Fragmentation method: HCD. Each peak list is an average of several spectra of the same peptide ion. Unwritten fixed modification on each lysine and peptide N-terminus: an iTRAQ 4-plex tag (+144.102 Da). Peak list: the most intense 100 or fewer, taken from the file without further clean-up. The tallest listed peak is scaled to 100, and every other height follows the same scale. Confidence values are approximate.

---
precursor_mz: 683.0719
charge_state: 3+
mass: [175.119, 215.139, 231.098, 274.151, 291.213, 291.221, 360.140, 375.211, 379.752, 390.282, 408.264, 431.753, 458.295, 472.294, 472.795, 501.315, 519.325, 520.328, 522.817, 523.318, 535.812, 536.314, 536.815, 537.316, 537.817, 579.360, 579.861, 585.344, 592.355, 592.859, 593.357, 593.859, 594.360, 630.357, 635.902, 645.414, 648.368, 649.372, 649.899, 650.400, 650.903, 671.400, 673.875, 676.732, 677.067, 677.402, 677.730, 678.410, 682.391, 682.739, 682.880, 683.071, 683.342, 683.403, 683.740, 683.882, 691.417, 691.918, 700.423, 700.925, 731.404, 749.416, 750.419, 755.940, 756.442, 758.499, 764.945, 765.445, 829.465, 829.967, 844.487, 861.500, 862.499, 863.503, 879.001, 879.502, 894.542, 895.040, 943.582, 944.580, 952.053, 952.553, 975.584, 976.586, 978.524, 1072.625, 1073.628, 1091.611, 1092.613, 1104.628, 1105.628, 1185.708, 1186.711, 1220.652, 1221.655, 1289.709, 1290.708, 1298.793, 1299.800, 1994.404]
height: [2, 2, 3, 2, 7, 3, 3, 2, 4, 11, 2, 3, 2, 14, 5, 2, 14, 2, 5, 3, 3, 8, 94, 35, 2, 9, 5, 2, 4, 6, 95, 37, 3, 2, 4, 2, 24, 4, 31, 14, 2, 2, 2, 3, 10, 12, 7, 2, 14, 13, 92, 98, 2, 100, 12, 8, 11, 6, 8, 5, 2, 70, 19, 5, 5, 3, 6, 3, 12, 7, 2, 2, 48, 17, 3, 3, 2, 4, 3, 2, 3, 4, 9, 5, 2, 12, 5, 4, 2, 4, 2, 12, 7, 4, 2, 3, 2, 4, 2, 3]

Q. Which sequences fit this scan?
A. DKLIGQEIITEEVK
Confidence in the match: very high

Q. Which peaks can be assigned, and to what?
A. internal-IT 215.139; internal-TE 231.098; y1 291.213; internal-TEE 360.140; y5++ 375.211; b4++ 379.752; y2 390.282; b5++ 408.264; y6++ 431.753; b6++ 472.294; b6++ iso1 472.795; y3-H2O 501.315; y3 519.325; y3 iso1 520.328; b7++ 536.815; b7++ iso1 537.316; b7++ iso2 537.817; b8++ 593.357; b8++ iso1 593.859; b8++ iso2 594.360; y4-H2O 630.357; b3 645.414; y4 648.368; y4 iso1 649.372; b9++ 649.899; b9++ iso1 650.400; b9++ iso2 650.903; p-H2O+++ 677.067; p-H2O+++ iso1 677.402; p-H2O+++ iso2 677.730; p+++ 683.071; p+++ iso1 683.403; p+++ iso2 683.740; b10-H2O++ 691.417; b10-H2O++ iso1 691.918; b10++ 700.423; b10++ iso1 700.925; y5-H2O 731.404; y5 749.416; y5 iso1 750.419; b11-H2O++ 755.940; b11-H2O++ iso1 756.442; b4 758.499; b11++ 764.945; b11++ iso1 765.445; b12++ 829.465; b12++ iso1 829.967; y6-H2O 844.487; y6 862.499; y6 iso1 863.503; b13++ 879.001; b13++ iso1 879.502; y13++ 894.542; y13++ iso1 895.040; b6 943.582; b6 iso1 944.580; y7 975.584; y7 iso1 976.586; b7 1072.625; b7 iso1 1073.628; y8 1104.628; y8 iso1 1105.628; b8 1185.708; b8 iso1 1186.711; y10 1289.709; y10 iso1 1290.708; b9 1298.793; b9 iso1 1299.800

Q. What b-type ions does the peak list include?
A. b3, b4, b5, b6, b7, b8, b9, b10, b11, b12 and b13.

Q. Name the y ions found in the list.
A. y1, y2, y3, y4, y5, y6, y7, y8, y10 and y13.

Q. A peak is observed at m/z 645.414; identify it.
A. That peak, m/z 645.414, is b3: the first 3 residues (DKL), charge 1+.